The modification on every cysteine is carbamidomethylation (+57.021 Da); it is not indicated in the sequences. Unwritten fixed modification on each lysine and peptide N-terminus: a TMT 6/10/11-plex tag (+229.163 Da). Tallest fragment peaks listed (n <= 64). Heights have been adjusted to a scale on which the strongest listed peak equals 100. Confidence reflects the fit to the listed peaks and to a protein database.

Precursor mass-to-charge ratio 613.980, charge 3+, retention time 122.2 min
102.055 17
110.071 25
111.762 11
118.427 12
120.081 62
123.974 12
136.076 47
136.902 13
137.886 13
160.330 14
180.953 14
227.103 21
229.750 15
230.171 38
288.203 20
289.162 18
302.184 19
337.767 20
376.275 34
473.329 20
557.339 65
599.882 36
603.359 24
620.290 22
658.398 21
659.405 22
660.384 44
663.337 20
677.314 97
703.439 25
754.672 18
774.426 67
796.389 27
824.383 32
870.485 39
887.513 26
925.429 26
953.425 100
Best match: CTEGFEINGPAFIR
Probability correct: 99%
Mods: only the fixed ones | Theoretical neutral mass: 1838.9188 Da | Bond coverage: 8 of 13 | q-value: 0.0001 | Taxon: Felis catus | Order not shown by the fragments: C1-E3, P10-F12, I13-R14
Identified fragments:
y2 +IR 288.20
y5 +PAF 603.36
y5^2+ 302.18
y6 +G 660.38
y7 +N 774.43
y8 +I 887.51
b3 +CTE 620.29
b4 +G 677.31
b5 +F 824.38
b6 +E 953.43
y8-NH3 870.49
a5 796.39
a6 925.43
imm. E 102.06
imm. F 120.08
cleaved tag 230.17

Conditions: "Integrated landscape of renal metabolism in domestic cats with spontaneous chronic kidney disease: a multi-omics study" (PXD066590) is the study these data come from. Sample organism: Felis catus. The study profiles metabolic reprogramming in the kidneys of domestic cats with spontaneous chronic kidney disease, comparing healthy controls, early-stage (IRIS 1/2) and late-stage (IRIS 3/4) CKD. Renal cortex and medulla proteomes were measured with TMT 6-plex multiplexing, with pooled reference channels in every set, alongside serum metabolomics and tissue RNA-seq. Recorded for this sample: material: kidney medulla. Protease: trypsin. Data were collected on Orbitrap Fusion Lumos.